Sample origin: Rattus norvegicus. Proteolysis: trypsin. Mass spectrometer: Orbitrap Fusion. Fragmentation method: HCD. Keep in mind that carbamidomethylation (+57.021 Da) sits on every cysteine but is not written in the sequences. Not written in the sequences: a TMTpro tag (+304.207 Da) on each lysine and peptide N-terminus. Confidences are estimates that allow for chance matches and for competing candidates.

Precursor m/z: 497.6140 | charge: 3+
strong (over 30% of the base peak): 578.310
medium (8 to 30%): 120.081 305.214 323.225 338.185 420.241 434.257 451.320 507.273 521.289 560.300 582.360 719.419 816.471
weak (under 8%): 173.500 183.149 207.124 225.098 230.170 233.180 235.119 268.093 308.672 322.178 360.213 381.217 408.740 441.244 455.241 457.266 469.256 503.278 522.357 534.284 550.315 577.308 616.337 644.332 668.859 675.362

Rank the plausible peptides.
ESGPPHMK 99%

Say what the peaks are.
m/z 578.310: b3
m/z 582.360: y2
m/z 451.320: y1
m/z 560.300: b3-H2O
m/z 305.214: intact tag
m/z 719.419: y3
m/z 816.471: y4
m/z 434.257: b1
m/z 521.289: b2
m/z 360.213: y3^2+
m/z 503.278: b2-H2O
m/z 207.124: int PH-CO
m/z 455.241: b6^2+
m/z 235.119: int PH
m/z 675.362: b4
m/z 457.266: y5^2+
m/z 550.315: a3
m/z 408.740: y4^2+

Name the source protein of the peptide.
Double-stranded RNA-binding protein Staufen homolog 2 (Stau2, Q68SB1), residues 230 to 237; number of other genes with the same peptide: 2.

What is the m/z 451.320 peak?
The m/z 451.320 peak is y1, meaning the last residue (K), charge 1+.

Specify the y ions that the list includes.
y1, y2, y3, y4 and y5.

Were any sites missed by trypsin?
No site was missed.